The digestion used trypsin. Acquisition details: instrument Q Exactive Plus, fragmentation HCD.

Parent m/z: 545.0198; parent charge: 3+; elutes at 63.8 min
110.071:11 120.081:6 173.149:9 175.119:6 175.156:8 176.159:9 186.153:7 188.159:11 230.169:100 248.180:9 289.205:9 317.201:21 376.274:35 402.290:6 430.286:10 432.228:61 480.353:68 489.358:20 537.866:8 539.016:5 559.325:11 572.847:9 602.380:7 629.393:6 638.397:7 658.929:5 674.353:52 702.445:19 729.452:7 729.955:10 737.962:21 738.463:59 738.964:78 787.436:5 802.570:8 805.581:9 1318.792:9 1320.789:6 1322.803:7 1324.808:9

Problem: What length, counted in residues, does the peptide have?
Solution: Residues: 8.

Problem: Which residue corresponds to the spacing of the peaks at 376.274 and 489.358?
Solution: Observed 113.084, residue mass 113.084, matched to leucine or isoleucine (L/I).

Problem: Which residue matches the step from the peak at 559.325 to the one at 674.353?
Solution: The residue mass of aspartate (D) is 115.027, which matches the gap of 115.028.

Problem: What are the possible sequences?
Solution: (+229.16)-SLEDLK(+229.16)LK(+229.16)
P(correct): 0.95
Not ruled out: none

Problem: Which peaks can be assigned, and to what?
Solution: y_1 (376.274) | y_2 (489.358) | y_4²⁺ (480.353) | y_5²⁺ (537.866) | y_7²⁺ (658.929) | b_1 (317.201) | b_2 (430.286) | b_3 (559.325) | b_4 (674.353) | b_5 (787.436) | b_6²⁺ (572.847) | b_7²⁺ (629.393) | a_1 (289.205) | a_2 (402.290) | parent-H2O³⁺ (539.016) | tag ion (230.169)

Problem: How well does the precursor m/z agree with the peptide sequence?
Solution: The computed m/z is 545.0216; the error is therefore -3.3 ppm.